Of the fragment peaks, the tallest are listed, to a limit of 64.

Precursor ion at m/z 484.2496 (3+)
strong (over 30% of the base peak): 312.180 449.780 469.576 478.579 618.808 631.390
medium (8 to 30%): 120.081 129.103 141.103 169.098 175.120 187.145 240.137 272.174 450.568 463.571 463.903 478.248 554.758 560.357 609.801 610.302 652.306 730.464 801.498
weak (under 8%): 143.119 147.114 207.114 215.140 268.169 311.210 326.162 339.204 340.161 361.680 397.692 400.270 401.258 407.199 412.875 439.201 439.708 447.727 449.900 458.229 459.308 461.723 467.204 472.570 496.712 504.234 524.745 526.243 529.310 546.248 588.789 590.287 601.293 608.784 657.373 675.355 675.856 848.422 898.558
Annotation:
ion	m/z
y1	175.12
a2	187.15
b2	215.14
y2	272.17
b7 2+	397.69
y3	400.27
y10 3+	412.88
y7-H2O 2+	439.20
y11 3+	450.57
b8 2+	461.72
parent-H2O 3+	478.25
parent-NH3 3+	478.58
y8-NH3 2+	496.71
b9 2+	526.24
y4	529.31
y9-NH3 2+	546.25
y9 2+	554.76
b10 2+	590.29
y10-H2O 2+	609.80
y10-NH3 2+	610.30
y10 2+	618.81
y5	657.37
y11 2+	675.36
y11 2+ isotope	675.86
Putative IDs:
1. TLKVNEAQEKPR plus a calcium ion in place of two protons (+37.947 Da), site not determined (fairly confident, 90%)
Measured neutral mass: 1449.727 Da

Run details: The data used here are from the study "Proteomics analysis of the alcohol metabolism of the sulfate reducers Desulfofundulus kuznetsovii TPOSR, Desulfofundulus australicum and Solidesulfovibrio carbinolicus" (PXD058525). Sample details: material: cells; genotype: wild type; treatment: electron donor: ethanol; dose: 20 mM; medium: sulfate basal medium with cobalt and vitamin B12; time: mid-exponential phase. The protease used was trypsin. Instrument used: Orbitrap Exploris 480. Fragmentation used: HCD.